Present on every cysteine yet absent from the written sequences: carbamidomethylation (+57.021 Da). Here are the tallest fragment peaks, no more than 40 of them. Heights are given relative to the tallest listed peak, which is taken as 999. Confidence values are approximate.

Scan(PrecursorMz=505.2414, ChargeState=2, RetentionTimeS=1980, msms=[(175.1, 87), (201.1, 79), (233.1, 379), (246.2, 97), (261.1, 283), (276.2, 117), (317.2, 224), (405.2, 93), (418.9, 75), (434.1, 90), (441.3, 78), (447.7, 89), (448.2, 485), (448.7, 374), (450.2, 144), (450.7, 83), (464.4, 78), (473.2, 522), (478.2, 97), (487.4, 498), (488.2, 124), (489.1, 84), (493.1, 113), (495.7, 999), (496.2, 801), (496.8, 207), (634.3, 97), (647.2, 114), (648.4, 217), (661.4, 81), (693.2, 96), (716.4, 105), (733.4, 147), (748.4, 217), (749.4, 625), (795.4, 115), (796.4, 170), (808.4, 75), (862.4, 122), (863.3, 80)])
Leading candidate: M[Oxidation]IDM[Oxidation]GLAAR 99%
PTMs: oxidation on M1 and oxidation on M4; Error: -4.9 ppm; Matched intensity: 41%; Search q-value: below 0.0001; Source protein: cGMP-dependent protein kinase (AB1Y20_012674, A0AB34ILH4); Organism: Prymnesium parvum; Measured neutral mass: 1008.468 Da
Ions assigned:
mz,ion
175.1,y1
233.1,a2
246.2,y2
261.1,b2
317.2,y3
487.4,y5
488.2,y5 13C
496.2,p-H2O 2+
634.3,y6
693.2,b6
749.4,y7
862.4,y8
863.3,y8 13C

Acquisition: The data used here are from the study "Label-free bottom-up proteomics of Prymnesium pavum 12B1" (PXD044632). Biological source: Prymnesium parvum. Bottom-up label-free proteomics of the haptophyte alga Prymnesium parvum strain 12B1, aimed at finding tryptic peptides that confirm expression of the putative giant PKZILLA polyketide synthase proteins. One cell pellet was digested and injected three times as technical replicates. Recorded for this sample: strain: 12B1; material: lyophilized cell pellet; extract: tryptic peptides (urea/SDS lysate). Proteins were cut into peptides with trypsin. The spectra come from Orbitrap Fusion, and fragmentation was by CID. Fragments were measured at unit resolution, so match them within 0.5 m/z.